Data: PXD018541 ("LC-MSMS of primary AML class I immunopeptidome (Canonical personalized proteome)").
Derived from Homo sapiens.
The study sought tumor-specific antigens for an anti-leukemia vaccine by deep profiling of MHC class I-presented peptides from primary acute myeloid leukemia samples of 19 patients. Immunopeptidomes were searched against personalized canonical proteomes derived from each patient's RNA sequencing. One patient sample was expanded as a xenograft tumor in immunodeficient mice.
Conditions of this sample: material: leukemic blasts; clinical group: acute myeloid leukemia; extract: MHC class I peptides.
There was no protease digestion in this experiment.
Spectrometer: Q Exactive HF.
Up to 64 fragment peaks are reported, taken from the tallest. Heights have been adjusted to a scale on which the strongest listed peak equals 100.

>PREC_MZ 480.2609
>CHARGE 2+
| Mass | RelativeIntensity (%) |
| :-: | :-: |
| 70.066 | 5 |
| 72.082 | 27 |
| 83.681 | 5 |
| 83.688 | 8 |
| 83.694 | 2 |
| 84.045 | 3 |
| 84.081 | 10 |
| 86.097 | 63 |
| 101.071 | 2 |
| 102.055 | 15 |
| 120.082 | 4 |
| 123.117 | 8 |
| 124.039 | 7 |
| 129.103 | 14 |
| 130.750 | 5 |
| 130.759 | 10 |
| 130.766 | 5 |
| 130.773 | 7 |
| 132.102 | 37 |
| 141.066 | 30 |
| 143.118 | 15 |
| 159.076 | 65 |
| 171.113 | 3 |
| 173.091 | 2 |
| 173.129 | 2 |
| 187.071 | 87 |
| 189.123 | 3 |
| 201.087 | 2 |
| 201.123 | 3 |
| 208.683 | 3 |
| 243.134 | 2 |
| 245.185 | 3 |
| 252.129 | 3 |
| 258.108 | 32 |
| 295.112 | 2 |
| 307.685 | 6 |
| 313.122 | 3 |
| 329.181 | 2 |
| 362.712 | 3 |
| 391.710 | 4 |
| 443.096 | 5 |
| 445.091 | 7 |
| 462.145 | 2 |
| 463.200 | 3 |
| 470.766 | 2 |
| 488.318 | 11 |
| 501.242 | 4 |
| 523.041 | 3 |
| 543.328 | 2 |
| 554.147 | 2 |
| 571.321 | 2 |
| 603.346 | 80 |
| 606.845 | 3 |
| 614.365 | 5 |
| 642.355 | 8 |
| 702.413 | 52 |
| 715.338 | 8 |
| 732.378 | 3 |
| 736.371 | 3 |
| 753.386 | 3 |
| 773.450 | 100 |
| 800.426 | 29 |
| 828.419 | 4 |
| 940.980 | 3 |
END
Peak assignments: 72.08 = imm(V), 84.05 = imm(E-H2O), 86.10 = imm(L/I), 102.06 = imm(E), 132.10 = y1, 143.12 = int. AV-CO, 159.08 = a2, 171.11 = int. AV, 173.09 = int. EA-CO, 173.13 = int. SL-CO, 187.07 = b2, 201.09 = int. EA, 201.12 = int. SL, 245.19 = y2, 258.11 = b3, 488.32 = y4, 603.35 = y5, 702.41 = y6, 715.34 = b7, 773.45 = y7, 800.43 = a8, 828.42 = b8
Call: GEAVDRSLL (99%)
Modifications: none | Molecular formula: C40H70N12O15 | Calculated mass: 958.5084 Da | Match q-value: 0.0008 | Protein: Cullin-4A (CUL4A, Q13619) | Residues: 206-214 | Organism: Homo sapiens | Residues whose order the peaks leave open: G1-E2, R6-S7